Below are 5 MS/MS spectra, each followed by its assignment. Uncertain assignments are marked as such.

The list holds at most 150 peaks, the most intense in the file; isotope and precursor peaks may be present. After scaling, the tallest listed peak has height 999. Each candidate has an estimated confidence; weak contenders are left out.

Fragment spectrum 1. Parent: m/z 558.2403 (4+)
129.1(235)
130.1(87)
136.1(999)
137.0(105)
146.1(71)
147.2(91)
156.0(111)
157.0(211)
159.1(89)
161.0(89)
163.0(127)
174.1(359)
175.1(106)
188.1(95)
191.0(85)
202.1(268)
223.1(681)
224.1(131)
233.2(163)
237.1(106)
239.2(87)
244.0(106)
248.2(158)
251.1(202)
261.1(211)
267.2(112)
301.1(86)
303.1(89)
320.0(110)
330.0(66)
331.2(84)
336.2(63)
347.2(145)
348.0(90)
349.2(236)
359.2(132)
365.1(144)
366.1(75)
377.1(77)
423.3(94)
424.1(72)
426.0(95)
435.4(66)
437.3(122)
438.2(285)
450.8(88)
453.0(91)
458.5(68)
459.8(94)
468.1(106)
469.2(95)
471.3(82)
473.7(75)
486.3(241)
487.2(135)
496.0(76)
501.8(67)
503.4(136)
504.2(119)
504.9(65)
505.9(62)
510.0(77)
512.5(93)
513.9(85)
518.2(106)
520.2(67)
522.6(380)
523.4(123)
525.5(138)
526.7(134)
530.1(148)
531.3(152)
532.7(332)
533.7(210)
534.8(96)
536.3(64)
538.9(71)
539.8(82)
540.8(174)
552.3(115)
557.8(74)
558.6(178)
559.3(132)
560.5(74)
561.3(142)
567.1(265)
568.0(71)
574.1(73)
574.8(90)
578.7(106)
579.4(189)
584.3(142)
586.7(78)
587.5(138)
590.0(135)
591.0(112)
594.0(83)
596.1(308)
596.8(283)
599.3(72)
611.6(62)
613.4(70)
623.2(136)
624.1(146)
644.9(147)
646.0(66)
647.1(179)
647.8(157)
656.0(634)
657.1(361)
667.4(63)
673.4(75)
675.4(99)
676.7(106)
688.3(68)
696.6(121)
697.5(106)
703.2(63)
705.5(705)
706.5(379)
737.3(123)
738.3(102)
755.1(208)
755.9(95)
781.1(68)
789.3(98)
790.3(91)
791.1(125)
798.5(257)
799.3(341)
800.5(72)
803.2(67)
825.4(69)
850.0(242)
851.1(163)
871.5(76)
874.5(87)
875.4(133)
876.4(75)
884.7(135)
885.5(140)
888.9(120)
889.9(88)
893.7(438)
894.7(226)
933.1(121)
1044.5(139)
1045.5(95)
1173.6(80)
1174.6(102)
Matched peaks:
136.1  imm. Y
147.2  y1
174.1  a2
202.1  b2
248.2  y2
349.2  y3
365.1  b3
486.3  y4
522.6  y9^2+
532.7  y14^3+
587.5  y10^2+
594.0  b10^2+
623.2  y5
624.1  b6-H3PO4
656.0  y11^2+
705.5  y12^2+
737.3  y6
755.1  y13^2+
798.5  y14^2+
803.2  b7-H2O
850.0  y15^2+
874.5  y7
1044.5  y9
1045.5  y9 iso1
1173.6  y10
Peptide: NSYS[+79.9663]CSVVHEGLHNHHTTK
Probability: 0.50
Alternatives: NSYSCS[+79.9663]VVHEGLHNHHTTK, probability 0.25; NS[+79.9663]YSCSVVHEGLHNHHTTK, probability 0.20; NSY[+79.9663]SCSVVHEGLHNHHTTK, probability 0.05

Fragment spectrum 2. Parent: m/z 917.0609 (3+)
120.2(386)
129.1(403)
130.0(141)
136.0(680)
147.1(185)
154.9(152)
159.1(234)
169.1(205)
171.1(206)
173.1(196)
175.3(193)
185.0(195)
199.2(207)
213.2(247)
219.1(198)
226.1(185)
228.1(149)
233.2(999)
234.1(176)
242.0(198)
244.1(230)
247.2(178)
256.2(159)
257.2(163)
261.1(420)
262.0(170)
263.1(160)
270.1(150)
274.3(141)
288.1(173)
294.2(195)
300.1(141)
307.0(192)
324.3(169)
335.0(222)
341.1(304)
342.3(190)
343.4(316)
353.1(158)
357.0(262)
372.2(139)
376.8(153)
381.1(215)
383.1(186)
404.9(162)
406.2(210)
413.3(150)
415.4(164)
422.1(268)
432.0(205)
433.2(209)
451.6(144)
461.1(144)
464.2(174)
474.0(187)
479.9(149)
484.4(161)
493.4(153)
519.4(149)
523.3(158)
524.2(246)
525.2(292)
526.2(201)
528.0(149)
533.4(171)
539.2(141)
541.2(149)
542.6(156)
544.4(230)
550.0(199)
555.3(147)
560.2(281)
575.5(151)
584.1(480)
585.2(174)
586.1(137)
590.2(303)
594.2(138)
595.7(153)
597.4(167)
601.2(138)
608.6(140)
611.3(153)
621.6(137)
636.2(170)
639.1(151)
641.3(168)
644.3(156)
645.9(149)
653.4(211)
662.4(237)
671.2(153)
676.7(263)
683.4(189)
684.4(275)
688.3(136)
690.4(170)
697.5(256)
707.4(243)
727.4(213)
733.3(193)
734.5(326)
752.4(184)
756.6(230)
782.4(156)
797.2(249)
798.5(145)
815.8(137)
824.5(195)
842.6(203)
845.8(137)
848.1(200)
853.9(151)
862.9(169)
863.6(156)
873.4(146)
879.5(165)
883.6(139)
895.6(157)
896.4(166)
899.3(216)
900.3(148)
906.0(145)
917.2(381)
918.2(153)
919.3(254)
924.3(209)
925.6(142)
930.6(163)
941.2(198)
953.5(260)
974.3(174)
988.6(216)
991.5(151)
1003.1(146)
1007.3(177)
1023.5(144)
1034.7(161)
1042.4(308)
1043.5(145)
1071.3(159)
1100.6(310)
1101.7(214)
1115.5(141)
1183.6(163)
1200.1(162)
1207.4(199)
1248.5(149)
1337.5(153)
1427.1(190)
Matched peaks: -
Peptide: unidentified

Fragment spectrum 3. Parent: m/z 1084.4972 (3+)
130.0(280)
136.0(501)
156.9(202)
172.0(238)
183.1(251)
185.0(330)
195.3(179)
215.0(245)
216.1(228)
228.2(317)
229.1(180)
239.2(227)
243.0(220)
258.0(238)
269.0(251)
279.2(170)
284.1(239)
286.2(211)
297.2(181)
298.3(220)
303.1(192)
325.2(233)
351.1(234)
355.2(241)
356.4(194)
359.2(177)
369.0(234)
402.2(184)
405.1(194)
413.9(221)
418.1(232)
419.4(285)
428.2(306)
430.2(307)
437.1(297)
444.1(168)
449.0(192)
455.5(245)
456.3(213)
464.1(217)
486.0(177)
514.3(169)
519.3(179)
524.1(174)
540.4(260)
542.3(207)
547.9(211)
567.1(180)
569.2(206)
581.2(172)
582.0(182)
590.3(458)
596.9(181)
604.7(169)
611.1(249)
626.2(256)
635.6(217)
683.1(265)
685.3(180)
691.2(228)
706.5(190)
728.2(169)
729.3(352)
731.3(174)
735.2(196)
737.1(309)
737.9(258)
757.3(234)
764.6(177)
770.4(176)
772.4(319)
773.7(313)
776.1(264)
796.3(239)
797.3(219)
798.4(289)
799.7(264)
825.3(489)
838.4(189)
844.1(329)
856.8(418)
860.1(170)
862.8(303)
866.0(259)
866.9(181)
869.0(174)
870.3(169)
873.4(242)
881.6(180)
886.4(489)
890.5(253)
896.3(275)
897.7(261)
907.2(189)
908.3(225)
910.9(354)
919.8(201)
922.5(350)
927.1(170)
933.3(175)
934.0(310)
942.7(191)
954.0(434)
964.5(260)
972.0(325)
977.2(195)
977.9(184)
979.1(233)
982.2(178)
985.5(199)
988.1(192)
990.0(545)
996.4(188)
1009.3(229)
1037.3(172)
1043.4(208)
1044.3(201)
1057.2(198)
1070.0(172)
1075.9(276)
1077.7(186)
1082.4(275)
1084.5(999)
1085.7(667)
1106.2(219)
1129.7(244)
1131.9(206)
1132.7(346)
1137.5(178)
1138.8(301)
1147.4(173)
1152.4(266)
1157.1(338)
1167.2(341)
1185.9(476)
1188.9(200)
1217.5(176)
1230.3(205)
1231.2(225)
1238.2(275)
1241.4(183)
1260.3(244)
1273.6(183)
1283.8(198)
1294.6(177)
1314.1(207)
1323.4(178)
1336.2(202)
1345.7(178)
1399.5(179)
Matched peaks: -
Peptide: no reliable match

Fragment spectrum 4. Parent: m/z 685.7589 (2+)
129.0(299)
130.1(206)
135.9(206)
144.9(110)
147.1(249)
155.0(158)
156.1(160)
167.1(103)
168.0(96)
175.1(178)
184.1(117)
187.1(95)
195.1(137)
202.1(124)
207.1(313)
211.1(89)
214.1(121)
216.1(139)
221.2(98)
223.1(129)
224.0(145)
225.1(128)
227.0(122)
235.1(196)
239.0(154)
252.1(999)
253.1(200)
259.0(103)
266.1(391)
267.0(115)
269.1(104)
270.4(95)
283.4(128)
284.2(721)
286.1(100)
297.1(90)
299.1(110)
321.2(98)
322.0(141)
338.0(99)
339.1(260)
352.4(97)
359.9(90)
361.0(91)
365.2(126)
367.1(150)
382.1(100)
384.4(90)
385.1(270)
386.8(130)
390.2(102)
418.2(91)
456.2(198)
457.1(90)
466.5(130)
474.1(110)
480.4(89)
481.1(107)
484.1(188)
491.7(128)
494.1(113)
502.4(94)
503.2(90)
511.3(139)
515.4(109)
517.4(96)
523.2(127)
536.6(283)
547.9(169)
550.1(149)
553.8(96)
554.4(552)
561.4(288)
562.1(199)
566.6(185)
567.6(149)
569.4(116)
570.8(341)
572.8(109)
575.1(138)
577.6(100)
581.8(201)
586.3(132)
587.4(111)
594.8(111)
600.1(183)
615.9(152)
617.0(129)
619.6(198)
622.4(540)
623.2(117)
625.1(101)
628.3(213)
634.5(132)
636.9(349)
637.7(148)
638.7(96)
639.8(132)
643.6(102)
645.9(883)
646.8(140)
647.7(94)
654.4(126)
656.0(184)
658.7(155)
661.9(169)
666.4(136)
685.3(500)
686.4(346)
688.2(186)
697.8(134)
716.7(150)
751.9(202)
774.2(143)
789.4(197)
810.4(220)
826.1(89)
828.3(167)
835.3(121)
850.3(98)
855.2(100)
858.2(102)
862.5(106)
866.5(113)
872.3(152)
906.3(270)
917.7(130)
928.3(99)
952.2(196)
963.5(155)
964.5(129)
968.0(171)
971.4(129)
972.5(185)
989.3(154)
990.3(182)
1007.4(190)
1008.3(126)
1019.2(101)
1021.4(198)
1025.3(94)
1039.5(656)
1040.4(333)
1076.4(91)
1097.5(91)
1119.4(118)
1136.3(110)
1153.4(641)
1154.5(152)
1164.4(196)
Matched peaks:
135.9  imm. Y
147.1  y1
235.1  b2-NH3
252.1  b2
266.1  y2-H2O
284.2  y2
321.2  b3-H3PO4
385.1  y3
456.2  y4
484.1  b4-H3PO4
636.9  precursor-H3PO4^2+
688.2  y6 or b6-H3PO4
789.4  y7
952.2  y8
989.3  b9-H3PO4
1021.4  y9-H3PO4
1119.4  y9
Peptide: HNS[+79.9663]YTCEATHK
Probability: 0.55
Alternatives: HNSYT[+79.9663]CEATHK, probability 0.30; HNSYTCEAT[+79.9663]HK, probability 0.10

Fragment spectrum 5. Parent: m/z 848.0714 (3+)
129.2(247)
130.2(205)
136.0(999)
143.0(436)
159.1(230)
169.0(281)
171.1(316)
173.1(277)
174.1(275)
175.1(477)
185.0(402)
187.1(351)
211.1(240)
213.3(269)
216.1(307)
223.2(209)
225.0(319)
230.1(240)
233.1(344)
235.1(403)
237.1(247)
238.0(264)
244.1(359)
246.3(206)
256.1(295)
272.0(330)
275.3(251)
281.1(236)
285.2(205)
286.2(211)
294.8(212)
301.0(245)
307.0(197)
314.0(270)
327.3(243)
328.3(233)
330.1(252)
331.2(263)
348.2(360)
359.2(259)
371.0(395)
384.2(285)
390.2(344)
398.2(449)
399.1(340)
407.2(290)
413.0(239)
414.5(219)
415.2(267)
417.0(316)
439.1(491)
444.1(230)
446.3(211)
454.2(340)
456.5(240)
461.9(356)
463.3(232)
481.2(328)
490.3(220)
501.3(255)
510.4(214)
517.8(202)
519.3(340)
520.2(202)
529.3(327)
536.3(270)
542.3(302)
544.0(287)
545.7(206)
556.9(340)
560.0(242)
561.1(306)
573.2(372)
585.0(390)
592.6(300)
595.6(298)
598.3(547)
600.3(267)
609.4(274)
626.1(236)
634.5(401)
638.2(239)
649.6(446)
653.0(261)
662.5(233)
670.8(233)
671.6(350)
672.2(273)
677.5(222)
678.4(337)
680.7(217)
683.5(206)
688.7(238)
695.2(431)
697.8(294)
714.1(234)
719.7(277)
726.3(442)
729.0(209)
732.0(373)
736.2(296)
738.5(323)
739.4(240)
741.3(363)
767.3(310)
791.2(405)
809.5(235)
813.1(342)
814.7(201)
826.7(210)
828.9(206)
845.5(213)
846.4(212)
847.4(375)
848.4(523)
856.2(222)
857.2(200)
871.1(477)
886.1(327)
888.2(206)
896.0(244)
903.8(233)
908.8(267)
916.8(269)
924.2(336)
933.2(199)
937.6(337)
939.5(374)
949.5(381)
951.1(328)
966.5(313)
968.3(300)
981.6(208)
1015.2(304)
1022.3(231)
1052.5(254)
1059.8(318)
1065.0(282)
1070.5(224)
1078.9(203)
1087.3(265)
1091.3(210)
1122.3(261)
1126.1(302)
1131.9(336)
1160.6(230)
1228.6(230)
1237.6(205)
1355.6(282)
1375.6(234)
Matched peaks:
129.2  a1
175.1  y1
272.0  y2
285.2  b2
398.2  b6^2+
536.3  b10-H3PO4^2+ or y5-NH3
556.9  b9^2+
600.3  b11-H3PO4^2+
649.6  b11^2+
741.3  b13^2+
871.1  b16^2+
Peptide: RQT[+79.9663]LDTLGFGQLADGSTFSPPPR isolated at M+1
Probability: 0.30
Alternatives: RQTLDT[+79.9663]LGFGQLADGSTFSPPPR isolated at M+1, probability 0.20; RQ[+0.9840]T[+79.9663]LDTLGFGQLADGSTFSPPPR, probability 0.10; none of these, probability 0.40

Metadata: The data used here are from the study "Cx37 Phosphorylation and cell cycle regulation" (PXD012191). The sample under study is from Mus musculus. The instrument used was Orbitrap Fusion Lumos. Low-resolution MS/MS; allow 0.5 m/z on fragment masses.